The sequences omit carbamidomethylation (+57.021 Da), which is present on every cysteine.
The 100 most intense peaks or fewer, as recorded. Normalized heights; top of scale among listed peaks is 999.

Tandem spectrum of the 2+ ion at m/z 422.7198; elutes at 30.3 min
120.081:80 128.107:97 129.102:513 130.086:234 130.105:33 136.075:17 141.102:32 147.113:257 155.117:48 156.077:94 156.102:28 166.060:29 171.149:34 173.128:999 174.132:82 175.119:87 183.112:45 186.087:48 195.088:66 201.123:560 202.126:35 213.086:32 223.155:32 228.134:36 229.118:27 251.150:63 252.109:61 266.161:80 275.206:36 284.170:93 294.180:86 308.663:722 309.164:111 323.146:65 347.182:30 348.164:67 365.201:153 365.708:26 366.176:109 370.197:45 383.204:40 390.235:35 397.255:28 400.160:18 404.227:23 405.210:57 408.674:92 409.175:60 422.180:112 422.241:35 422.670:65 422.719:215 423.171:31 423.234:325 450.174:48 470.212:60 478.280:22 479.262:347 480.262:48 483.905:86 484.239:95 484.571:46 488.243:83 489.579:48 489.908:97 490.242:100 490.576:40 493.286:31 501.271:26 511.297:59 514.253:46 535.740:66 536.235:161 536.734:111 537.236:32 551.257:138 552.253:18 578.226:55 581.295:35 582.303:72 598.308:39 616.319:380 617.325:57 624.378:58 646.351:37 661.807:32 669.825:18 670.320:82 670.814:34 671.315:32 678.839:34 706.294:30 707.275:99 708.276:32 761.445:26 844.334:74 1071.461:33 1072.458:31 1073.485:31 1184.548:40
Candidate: DIHGQFK
Est. probability: 0.98
Monoisotopic mass: 843.4239 Da | Precursor error: +1.4 ppm | Cleavages seen: 5 of 6 | Source protein: Protein transport protein Sec23A (Sec23a, Q01405) | Protein's organism: Mus musculus | Observed mass: 843.425 Da
Matched peaks:
- 147.113: y1
- 294.180: y2
- 479.262: y4
- 616.319: y5
- 308.663: y5^2
- 365.201: y6^2
- 229.118: b2
- 366.176: b3
- 551.257: b5
- 129.102: y1-18
- 130.086: y1-17
- 404.227: y3-18
- 405.210: y3-17
- 348.164: b3-18
- 201.123: a2
- 422.719: parent^2
- 323.146: internal HGQ
- 470.212: internal HGQF
- 120.081: imm(F)
- 130.105: y1-18 iso1
- 202.126: a2 iso1
- 309.164: y5^2 iso1
- 480.262: y4 iso1
- 617.325: y5 iso1

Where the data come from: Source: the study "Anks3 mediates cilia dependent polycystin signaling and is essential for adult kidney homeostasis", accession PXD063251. Biological source: Mus musculus. Recorded for this sample: strain: Pkd1 flox/flox; Pax8rtTA; TetOCre; material: primary kidney cell culture; extract: anti-Anks3 immunoprecipitate, 75 kDa gel band. Digestion of the proteins employed trypsin. The peptides were measured on Q Exactive Plus.